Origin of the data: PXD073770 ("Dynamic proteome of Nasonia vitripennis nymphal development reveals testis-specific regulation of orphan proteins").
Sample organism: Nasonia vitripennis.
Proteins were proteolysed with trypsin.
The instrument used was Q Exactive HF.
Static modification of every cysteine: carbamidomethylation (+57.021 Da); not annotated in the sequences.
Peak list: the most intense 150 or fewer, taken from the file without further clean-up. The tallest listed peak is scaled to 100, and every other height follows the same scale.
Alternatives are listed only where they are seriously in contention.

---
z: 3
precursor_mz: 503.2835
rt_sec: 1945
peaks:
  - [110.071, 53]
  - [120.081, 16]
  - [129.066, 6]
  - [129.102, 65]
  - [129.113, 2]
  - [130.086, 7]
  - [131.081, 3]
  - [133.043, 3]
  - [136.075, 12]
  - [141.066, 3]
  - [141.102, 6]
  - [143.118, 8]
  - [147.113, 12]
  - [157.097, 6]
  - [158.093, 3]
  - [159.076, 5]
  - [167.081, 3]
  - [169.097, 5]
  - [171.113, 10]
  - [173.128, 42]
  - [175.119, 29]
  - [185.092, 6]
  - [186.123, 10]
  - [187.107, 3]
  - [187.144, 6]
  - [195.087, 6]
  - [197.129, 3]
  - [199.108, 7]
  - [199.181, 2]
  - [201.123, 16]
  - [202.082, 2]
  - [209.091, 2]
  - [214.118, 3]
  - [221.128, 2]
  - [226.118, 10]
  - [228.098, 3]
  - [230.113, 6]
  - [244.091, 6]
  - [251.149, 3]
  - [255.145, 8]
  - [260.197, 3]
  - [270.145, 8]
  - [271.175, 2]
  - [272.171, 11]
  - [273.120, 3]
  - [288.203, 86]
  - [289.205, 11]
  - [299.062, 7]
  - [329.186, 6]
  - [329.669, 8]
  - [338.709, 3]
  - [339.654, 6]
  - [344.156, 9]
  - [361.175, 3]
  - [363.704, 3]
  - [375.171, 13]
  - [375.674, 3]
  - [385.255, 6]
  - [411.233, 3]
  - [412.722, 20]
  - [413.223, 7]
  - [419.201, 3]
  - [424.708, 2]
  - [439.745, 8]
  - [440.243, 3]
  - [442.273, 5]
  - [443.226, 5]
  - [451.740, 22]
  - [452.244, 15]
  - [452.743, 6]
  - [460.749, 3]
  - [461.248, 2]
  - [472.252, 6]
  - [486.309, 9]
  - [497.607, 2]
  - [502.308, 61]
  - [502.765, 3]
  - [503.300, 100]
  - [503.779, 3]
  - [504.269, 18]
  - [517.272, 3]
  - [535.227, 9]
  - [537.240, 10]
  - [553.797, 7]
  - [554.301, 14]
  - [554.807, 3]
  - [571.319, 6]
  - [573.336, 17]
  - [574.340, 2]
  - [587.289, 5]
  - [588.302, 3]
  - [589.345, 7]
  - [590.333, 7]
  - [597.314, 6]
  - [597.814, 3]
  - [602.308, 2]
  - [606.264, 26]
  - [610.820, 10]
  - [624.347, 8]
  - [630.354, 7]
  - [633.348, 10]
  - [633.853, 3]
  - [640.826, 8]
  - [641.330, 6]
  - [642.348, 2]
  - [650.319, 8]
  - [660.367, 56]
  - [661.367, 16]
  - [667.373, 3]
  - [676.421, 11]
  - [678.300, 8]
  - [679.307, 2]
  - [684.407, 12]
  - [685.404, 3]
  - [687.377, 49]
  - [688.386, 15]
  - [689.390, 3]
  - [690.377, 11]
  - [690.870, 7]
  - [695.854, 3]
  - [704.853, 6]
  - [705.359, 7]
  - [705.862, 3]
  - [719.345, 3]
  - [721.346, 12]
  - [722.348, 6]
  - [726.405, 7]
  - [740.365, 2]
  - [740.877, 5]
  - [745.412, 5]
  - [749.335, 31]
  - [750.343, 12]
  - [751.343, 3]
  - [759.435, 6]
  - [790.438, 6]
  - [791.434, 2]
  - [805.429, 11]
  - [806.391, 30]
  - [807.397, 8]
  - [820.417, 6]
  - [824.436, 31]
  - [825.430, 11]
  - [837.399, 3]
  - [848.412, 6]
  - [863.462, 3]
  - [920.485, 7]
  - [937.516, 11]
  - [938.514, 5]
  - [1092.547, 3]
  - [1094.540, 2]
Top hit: KNSAAVLHGINDLR
P(correct): 0.99
Next best: none found
Chemical formula: C64H110N22O20
Monoisotopic mass: 1506.8267 Da
Precursor mass error: +1.3 ppm
Explained intensity: 30%
From protein: Sorbitol dehydrogenase (A0A7M7Q3E8)
Protein positions: 4-17
Species: Nasonia vitripennis
Measured neutral mass: 1506.829 Da
Residues the ladder does not order: S3-A5, N11-D12
Peak assignments:
288.20	y(2)
110.07	H immonium
687.38	y(6)
824.44	y(7)
175.12	y(1)
412.72	y(7)²⁺
688.39	y(6) isotope
684.41	b(7)
289.21	y(2) isotope
937.52	y(8)
690.38	y(13)²⁺
633.35	y(12)²⁺
226.12	b(2)-NH3
610.82	b(12)²⁺
344.16	internal NSAA
624.35	y(12)-H2O²⁺
439.75	b(9)²⁺
920.49	y(8)-NH3
413.22	y(7)²⁺ isotope
630.35	y(5)
230.11	internal SAA
571.32	b(6)
472.25	b(5)
938.51	y(8) isotope
158.09	y(1)-NH3
517.27	y(4)
273.12	internal NSA
689.39	y(6) 2nd isotope
633.85	y(12)²⁺ isotope
411.23	b(8)²⁺
440.24	b(9)²⁺ isotope
460.75	y(8)-NH3²⁺
129.11	R immonium
602.31	b(12)-NH3²⁺
271.18	y(2)-NH3
461.25	y(8)-NH3²⁺ isotope
497.61	parent-NH3³⁺
Looks chimeric with: YRPTCAVSSTLPR, charge 3, m/z 503.26; its peaks: y(2) 272.17, y(3) 385.26, y(5) 573.34, y(6) 660.37, b(5) 678.30, b(6) 749.34, y(7) 759.44, b(7) 848.41